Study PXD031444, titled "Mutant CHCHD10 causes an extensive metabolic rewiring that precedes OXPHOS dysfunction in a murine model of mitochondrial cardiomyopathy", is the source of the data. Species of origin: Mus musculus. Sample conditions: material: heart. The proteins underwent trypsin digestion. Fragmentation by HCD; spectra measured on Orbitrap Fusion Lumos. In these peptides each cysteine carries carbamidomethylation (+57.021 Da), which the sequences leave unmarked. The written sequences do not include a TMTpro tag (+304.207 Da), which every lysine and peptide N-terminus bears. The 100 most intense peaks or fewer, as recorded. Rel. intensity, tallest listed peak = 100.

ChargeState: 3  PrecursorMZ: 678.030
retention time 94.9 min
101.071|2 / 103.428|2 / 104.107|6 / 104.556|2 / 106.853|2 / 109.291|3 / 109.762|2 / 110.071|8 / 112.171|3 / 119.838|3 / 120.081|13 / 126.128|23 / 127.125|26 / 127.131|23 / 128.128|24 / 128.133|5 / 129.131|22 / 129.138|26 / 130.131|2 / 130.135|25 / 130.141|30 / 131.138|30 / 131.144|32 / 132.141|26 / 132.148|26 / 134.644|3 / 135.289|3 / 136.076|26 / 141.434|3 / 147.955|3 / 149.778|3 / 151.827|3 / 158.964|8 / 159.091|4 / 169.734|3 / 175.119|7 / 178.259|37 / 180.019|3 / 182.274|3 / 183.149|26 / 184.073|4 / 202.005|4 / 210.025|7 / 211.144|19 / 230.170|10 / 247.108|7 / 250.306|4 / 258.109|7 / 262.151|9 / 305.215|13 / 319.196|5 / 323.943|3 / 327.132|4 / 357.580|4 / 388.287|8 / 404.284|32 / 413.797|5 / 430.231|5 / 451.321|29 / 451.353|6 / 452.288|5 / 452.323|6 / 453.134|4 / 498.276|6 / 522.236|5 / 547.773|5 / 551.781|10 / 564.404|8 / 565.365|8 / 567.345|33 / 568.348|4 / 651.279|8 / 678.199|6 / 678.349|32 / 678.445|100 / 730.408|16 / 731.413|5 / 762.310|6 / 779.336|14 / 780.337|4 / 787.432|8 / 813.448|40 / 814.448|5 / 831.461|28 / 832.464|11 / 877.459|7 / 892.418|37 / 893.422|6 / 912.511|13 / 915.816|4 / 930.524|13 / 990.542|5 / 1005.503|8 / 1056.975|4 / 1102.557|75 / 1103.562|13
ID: VYYTVPLIQEMESR (confidence 99%)
Modified residues: only the fixed ones | Bonds covered: 12 of 13 | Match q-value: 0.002 | Protein: Protein NipSnap homolog 2 (Nipsnap2, O55126) | Location: 257-270 | Measured neutral mass: 2031.068 Da | Cleavage: one end was not made by the enzyme | Order not shown by the fragments: M11-E12
Ions assigned: 101.071 Q immonium, 126.128 reporter ion, 127.125 reporter ion, 127.131 reporter ion, 128.128 reporter ion, 128.133 reporter ion, 129.131 reporter ion, 129.138 reporter ion, 130.131 reporter ion, 130.135 reporter ion, 130.141 reporter ion, 131.138 reporter ion, 131.144 reporter ion, 132.141 reporter ion, 132.148 reporter ion, 136.076 Y immonium, 175.119 y1+, 183.149 int PL-CO, 211.144 int PL, 258.109 int QE, 262.151 y2+, 305.215 whole tag, 327.132 int YY, 404.284 b1+, 452.288 int PLIQ, 522.236 y4+, 551.781 y9++, 567.345 b2+, 568.348 b2+ M+1, 651.279 y5+, 730.408 b3+, 731.413 b3+ M+1, 762.310 y6-NH3+, 779.336 y6+, 780.337 y6+ M+1, 813.448 b4-H2O+, 814.448 b4-H2O+ M+1, 831.461 b4+, 832.464 b4+ M+1, 892.418 y7+, 893.422 y7+ M+1, 912.511 b5-H2O+, 930.524 b5+, 1005.503 y8+, 1102.557 y9+, 1103.562 y9+ M+1